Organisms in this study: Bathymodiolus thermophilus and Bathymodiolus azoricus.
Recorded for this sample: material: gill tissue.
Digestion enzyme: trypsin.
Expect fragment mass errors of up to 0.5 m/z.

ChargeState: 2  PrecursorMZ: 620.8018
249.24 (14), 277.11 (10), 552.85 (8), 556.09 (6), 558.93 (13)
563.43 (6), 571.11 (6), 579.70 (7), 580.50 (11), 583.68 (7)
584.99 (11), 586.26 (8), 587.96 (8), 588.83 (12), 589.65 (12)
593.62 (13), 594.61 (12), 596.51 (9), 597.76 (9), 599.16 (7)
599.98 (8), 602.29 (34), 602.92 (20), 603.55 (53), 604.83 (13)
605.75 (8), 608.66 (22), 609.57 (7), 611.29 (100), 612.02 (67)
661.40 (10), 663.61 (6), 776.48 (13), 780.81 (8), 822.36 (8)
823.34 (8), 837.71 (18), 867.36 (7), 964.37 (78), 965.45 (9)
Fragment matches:
- a2, 249.24
- b2, 277.11
- b5, 580.50
- precursor-H2O 2+, 611.29
- y6, 661.40
- y7, 776.48
- b8, 867.36
- y9, 964.37
- y9 isotope, 965.45
ID: YLGMDTADLNK [90%]
PTMs: none | Elemental formula: C53H85N13O19S | Theoretical neutral mass: 1239.5805 Da | Mass error: +6.9 ppm | Intensity explained: 37% | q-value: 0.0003 | Order not shown by the fragments: Y1-L2, G3-M4, T6-D8, L9-K11